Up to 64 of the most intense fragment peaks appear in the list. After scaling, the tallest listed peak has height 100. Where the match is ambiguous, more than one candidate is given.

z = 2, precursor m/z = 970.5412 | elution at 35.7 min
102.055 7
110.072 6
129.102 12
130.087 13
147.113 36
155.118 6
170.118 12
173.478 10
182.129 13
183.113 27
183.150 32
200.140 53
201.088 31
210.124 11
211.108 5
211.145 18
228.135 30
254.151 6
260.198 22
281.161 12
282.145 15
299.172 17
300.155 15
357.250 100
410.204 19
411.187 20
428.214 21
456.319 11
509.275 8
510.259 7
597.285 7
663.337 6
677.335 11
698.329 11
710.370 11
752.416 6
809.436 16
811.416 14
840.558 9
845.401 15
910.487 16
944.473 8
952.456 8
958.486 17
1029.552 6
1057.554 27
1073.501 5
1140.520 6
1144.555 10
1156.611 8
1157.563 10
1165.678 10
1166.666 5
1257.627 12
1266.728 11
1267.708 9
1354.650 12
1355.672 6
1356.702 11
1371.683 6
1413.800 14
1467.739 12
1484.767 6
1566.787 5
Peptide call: QVAEVFTGHMGK(hib)LVPLK
Estimated probability: 0.90
PTMs: hydroxyisobutyrylation on K12
Error: +4.0 ppm
Explained intensity: 67%
Backbone bonds with an ion: 12 of 16
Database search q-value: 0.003
From protein: ATP synthase F(1) complex catalytic subunit beta, mitochondrial (Atp5f1b, P56480)
Protein positions: 469-485
Protein's organism: Mus musculus
Cleavage: one end was not made by the enzyme
Residues whose order the peaks leave open: Q1-V2, G8-M10, G11-K12
Fragment annotation: y1 = 147.113 | y2 = 260.198 | y3 = 357.250 | y4 = 456.319 | y7 = 840.558 | y10 = 1165.678 | y11 = 1266.728 | y12 = 1413.800 | b2 = 228.135 | b3 = 299.172 | b4 = 428.214 | b12 = 1371.683 | b13 = 1484.767 | y1-H2O = 129.102 | y1-NH3 = 130.087 | b2-H2O = 210.124 | b2-NH3 = 211.108 | b3-H2O = 281.161 | b3-NH3 = 282.145 | b4-H2O = 410.204 | b4-NH3 = 411.187 | b5-H2O = 509.275 | b5-NH3 = 510.259 | b9-NH3 = 952.456 | b11-NH3 = 1140.520 | b12-NH3 = 1354.650 | b12-H2O^2 = 677.335 | b13-NH3 = 1467.739 | a2 = 200.140 | int(PL-CO) = 183.150 | int(AE) = 201.088 | int(PL) = 211.145 | int(VAE) = 300.155 | imm E = 102.055 | imm H = 110.072

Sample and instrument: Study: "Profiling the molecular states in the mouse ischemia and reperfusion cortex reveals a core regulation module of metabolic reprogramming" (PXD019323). Species: Mus musculus. Proteolysis: trypsin. Setup: Q Exactive Plus, HCD.